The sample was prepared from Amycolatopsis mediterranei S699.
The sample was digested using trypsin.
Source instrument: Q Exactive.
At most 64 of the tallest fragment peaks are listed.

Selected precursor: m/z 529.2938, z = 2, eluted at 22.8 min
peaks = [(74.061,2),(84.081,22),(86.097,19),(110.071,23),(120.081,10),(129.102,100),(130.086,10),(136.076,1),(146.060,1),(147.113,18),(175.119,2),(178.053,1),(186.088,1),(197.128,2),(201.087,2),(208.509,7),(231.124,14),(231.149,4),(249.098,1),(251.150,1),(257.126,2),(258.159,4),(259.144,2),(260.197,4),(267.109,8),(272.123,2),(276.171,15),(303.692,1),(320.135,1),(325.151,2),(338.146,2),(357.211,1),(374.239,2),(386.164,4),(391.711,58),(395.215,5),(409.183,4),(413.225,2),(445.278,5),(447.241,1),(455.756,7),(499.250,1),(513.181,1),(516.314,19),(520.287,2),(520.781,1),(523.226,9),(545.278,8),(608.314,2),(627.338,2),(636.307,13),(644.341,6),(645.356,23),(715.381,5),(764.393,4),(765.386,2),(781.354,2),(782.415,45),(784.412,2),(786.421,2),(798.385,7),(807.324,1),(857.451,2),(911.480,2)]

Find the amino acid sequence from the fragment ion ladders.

The 2+ precursor ion, m/z 529.2938, has neutral mass 1056.573 Da.

y ions, from the C-terminus, starting at water plus a proton (19.018):
y1 147.113: +128.095 = K
y2 260.197: +113.084 = L/I
y3 374.239: +114.042 = N
y4 445.278: +71.039 = A
y5 516.314: +71.036 = A
y6 645.356: +129.042 = E
y7 782.415: +137.059 = H
Intact peptide (MH+) less the final y ion: 275.17 = possibly F + K

b ions: N-terminus first, starting mass one proton (1.007):
b2 276.171: +275.164 = possibly F + K
b3 413.225: +137.054 = H
b? 798.385: +385.160 = unidentified residues
b? 911.480: +113.095 = L/I
Whole peptide (MH+, less water) minus the last b ion: 128.09 = K

Together the steps give [275.164]HEAANLK, with each open stretch written as its mass. Mass does not tell L from I, so L stands for either.

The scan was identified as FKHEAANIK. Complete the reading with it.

FK weighs 275.163, for the gap of 275.164.
Calculated mass 1056.572 Da; observed 1056.573 Da.

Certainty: secure
Ions assigned:
y1 +K 147.113
y2 +I 260.197
y3 +N 374.239
y4 +A 445.278
y5 +A 516.314
y6 +E 645.356
y7 +H 782.415
y7++ 391.711
y8++ +K 455.756
b2 +FK 276.171
b3 +H 413.225
b7 798.385
b8 +I 911.480
y1-H2O 129.102
y1-NH3 130.086
y3-NH3 357.211
y7-NH3 765.386
b2-H2O 258.159
b2-NH3 259.144
b3-H2O 395.215
p-H2O++ 520.287
p-NH3++ 520.781
int(AN) 186.088
int(HE-H2O) 249.098
int(AAN) 257.126
int(HE) 267.109
int(HEA-H2O) 320.135
int(HEA) 338.146
int(EAAN) 386.164
int(HEAA) 409.183
immonium K-NH3 84.081
immonium L/I 86.097
immonium H 110.071
immonium F 120.081
Looks chimeric with: EAAAAVANQGR, charge 2, m/z 529.27; its peaks: y1 175.119, b2 201.087, b3 272.123, y5 545.278, y7 715.381, y8 786.421